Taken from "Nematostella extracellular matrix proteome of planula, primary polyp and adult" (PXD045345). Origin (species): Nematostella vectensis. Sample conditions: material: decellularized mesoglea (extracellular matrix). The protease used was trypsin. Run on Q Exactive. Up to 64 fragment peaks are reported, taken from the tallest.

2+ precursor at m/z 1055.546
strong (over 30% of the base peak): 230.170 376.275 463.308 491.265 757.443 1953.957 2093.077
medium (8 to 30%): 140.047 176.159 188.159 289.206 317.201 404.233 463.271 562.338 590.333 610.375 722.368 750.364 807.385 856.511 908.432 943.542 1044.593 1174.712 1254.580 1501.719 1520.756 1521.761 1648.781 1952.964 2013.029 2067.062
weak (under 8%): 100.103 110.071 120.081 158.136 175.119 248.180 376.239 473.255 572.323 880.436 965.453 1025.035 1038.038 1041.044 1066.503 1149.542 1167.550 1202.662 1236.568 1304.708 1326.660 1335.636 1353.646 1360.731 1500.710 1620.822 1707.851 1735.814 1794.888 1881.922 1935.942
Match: (tmt)-SSSVC(cam)GTGTTSVFFSK(tmt), probability 0.99
Elemental formula: C86[13C]8H150N20[15N]2O30S | Calculated monoisotopic mass: 2109.0818 Da | Bond coverage: 15 of 15 | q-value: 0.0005 | Neutral mass: 2109.077 Da
Assigned peaks: 376.275 = y1, 463.308 = y2, 610.375 = y3, 757.443 = y4, 856.511 = y5, 943.542 = y6, 1044.593 = y7, 1202.662 = y9, 1360.731 = y11, 1520.756 = y12, 317.201 = b1, 404.233 = b2, 491.265 = b3, 590.333 = b4, 750.364 = b5, 807.385 = b6, 908.432 = b7, 965.453 = b8, 1066.503 = b9, 1167.550 = b10, 1254.580 = b11, 1353.646 = b12, 1500.710 = b13, 473.255 = b3-H2O, 572.323 = b4-H2O, 1149.542 = b10-H2O, 1236.568 = b11-H2O, 1335.636 = b12-H2O, 289.206 = a1, 376.239 = a2, 463.271 = a3, 562.338 = a4, 722.368 = a5, 880.436 = a7, 120.081 = F immonium, 230.170 = whole tag